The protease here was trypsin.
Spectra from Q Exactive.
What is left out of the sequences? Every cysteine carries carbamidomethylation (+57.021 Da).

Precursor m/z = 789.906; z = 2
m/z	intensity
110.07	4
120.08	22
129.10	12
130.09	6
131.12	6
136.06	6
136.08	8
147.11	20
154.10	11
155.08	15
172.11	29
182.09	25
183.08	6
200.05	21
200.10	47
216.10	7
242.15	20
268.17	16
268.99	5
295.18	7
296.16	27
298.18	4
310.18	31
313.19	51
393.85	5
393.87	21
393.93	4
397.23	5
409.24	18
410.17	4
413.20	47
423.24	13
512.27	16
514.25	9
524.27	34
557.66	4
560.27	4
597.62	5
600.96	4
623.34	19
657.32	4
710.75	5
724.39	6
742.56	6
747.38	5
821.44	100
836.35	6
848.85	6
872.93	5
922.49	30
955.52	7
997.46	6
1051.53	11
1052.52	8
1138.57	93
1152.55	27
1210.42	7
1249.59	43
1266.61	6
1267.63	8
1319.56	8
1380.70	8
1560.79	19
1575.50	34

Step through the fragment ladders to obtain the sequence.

Given a precursor m/z of 789.906 and a charge of 2+, the neutral mass equals 1577.797 Da.

Reading the y ions from the C-terminus, with water plus a proton (19.018) as the start:
y1 147.11: +128.09 = K
y2 310.18: +163.07 = Y
y3 409.24: +99.06 = V
y4 524.27: +115.03 = D
y5 623.34: +99.07 = V
y6 724.39: +101.05 = T
y7 821.44: +97.05 = P
y8 922.49: +101.05 = T
y9 1051.53: +129.04 = E
y10 1138.57: +87.04 = S
End of the y ladder to MH+: 440.23 = an unread stretch

Start at 1.007 (a proton) and follow the b series from the N-terminus:
b2 200.10: +199.09 = a gap, perhaps A + Q
b3 313.19: +113.09 = L/I
b ion 657.32: +344.13 = an unread stretch

The complement of y 1138.57 lies 128.05 from b 313.19: Q

Reading, N- to C-terminus: (199.09 Da)LQSETPTVDVYK (unresolved stretches are given as masses). Read L as L or I.

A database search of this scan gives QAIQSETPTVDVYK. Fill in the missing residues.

199.09: QA, 199.096 by calculation
Peptide mass: 1577.794 Da (calculated).

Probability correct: 99%
Annotation: 821.44 = y7 | 1138.57 = y10 | 313.19 = b3 | 413.20 = int. PTVD | 200.10 = b2 | 1249.59 = y11-NH3 | 524.27 = y4 | 310.18 = y2 | 922.49 = y8 | 172.11 = a2 | 1152.55 = b11-H2O | 296.16 = b3-NH3 | 182.09 = b2-H2O | 242.15 = int. IQ | 147.11 = y1 | 623.34 = y5 | 409.24 = y3 | 512.27 = int. PTVDV | 423.24 = b4-H2O | 129.10 = y1-H2O | 1051.53 = y9 | 136.08 = imm Y | 295.18 = b3-H2O | 216.10 = int. QS | 724.39 = y6 | 130.09 = y1-NH3 | 183.08 = b2-NH3 | 298.18 = int. PTV | 657.32 = b6